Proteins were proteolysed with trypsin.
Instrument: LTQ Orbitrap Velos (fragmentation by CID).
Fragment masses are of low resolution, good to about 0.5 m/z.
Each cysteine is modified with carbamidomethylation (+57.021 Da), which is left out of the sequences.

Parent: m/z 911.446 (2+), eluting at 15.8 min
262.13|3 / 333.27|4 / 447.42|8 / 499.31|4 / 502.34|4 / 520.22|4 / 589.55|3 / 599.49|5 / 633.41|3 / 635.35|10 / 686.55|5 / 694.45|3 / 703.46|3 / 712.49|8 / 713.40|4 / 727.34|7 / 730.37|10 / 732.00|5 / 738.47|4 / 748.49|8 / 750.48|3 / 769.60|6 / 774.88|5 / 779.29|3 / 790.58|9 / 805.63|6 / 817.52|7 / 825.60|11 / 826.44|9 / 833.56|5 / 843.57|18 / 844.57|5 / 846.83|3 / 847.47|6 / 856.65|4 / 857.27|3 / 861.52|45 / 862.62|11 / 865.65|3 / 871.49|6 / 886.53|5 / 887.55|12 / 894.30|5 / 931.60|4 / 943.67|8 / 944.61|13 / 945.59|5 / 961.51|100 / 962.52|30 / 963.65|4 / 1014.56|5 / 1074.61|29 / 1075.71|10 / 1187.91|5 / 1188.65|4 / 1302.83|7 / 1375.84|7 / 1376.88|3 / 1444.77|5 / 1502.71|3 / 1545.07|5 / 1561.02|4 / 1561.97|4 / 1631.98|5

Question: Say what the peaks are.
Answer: 262.13 is y2 | 333.27 is y3 | 447.42 is y4 | 703.46 is y6 | 790.58 is y7 | 847.47 is y8 | 961.51 is y10 | 1074.61 is y11 | 1302.83 is y13 | 817.52 is y16 2+ | 520.22 is b5 | 635.35 is b6 | 748.49 is b7 | 861.52 is b8 | 1375.84 is b14 | 886.53 is y9-H2O | 887.55 is y9-NH3 | 943.67 is y10-H2O | 944.61 is y10-NH3 | 502.34 is b5-H2O | 730.37 is b7-H2O | 843.57 is b8-H2O | 1014.56 is b11-H2O | 833.56 is a8 | 844.57 is b8-H2O isotope | 862.62 is b8 isotope | 945.59 is y10-NH3 isotope | 962.52 is y10 isotope | 1075.71 is y11 isotope | 1376.88 is b14 isotope

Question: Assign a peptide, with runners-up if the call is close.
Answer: TSSMLDLIGGGSQQNASR
Chance of being right: 0.99

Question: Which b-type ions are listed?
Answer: b5, b6, b7, b8 and b14.

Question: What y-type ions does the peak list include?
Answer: y2, y3, y4, y6, y7, y8, y10, y11, y13 and y16.

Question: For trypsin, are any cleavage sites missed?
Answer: Zero.

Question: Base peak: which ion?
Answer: The peak at m/z 961.51 belongs to y10, i.e. the last 10 residues (GGGSQQNASR), charge 1+.